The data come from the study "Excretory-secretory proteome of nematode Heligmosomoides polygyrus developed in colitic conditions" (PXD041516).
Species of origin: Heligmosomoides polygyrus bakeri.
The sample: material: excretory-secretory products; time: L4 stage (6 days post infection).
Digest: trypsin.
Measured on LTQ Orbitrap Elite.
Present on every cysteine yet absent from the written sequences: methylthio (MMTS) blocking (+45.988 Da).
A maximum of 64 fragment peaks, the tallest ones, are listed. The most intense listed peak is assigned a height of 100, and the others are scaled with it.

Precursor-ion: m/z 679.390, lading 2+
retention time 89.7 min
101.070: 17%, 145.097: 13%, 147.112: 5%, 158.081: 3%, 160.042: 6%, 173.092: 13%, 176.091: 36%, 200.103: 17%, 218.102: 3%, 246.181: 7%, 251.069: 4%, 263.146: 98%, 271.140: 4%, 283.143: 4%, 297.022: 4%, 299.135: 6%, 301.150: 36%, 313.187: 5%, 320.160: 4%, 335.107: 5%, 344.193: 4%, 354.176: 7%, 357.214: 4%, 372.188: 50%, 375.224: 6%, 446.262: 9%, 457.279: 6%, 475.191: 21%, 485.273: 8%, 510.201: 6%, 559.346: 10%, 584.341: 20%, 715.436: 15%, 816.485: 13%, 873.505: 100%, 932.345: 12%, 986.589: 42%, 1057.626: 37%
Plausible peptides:
1. TAQAIGTGVLAEVK, 0.99
Formula: C59H104N16O20
Share of listed intensity explained: 68%
Bond coverage: 11 of 13
Precursor neutral mass: 1356.765 Da
Stretches of unproven order: T1-A2, G8-V9
Interpreted peaks:
- Q immonium, 101.070
- a2, 145.097
- y1, 147.112
- b2, 173.092
- internal AQ, 200.103
- y2, 246.181
- internal AQA, 271.140
- b3-H2O, 283.143
- b3, 301.150
- internal QAI, 313.187
- a4, 344.193
- b4-H2O, 354.176
- y3-H2O, 357.214
- b4, 372.188
- y3, 375.224
- y4, 446.262
- a5, 457.279
- b5, 485.273
- y5, 559.346
- y12-H2O++, 584.341
- y7, 715.436
- y8, 816.485
- y9, 873.505
- y10, 986.589
- y11, 1057.626